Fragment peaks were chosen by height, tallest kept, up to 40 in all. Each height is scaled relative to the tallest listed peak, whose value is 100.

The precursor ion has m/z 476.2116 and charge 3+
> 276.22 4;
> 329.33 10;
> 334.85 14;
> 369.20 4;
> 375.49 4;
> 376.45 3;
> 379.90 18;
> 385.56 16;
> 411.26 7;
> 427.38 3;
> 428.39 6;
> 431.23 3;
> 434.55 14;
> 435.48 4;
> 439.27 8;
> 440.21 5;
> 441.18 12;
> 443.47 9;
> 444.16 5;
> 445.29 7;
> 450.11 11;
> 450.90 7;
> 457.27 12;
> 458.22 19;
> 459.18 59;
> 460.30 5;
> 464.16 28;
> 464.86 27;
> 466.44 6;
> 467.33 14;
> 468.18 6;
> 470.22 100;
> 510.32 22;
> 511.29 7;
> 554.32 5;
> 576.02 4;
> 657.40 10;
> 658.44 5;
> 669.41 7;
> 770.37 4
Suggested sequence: HSDAVFTDN[Deamidated]YTR
Conf.: 0.95
Mods: deamidation on N9
Chemical formula: C61H87N17O23
Theoretical neutral mass: 1425.6161 Da
Mass error: -2.2 ppm
From protein: VIP peptides (VIP, P01282)
Position in protein: 125-136
Protein's organism: Homo sapiens
Neutral mass: 1425.613 Da
Assignments:
276.22 y2
439.27 y3
554.32 y4
669.41 y5
770.37 y6
385.56 y6(2+)
459.18 y7(2+)
411.26 b4
510.32 b5
657.40 b6
329.33 b6(2+)
379.90 b7(2+)
470.22 p-H2O(3+)
511.29 b5 M+1
658.44 b6 M+1

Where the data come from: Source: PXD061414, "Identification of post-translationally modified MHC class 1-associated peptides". Sample organism: Homo sapiens. Sample conditions: extract: MHC class I peptides, Fe-NTA IMAC phosphopeptide enrichment. Proteolytic enzyme: trypsin. Acquired on Orbitrap Fusion. Fragments were measured at unit resolution, so match them within 0.5 m/z.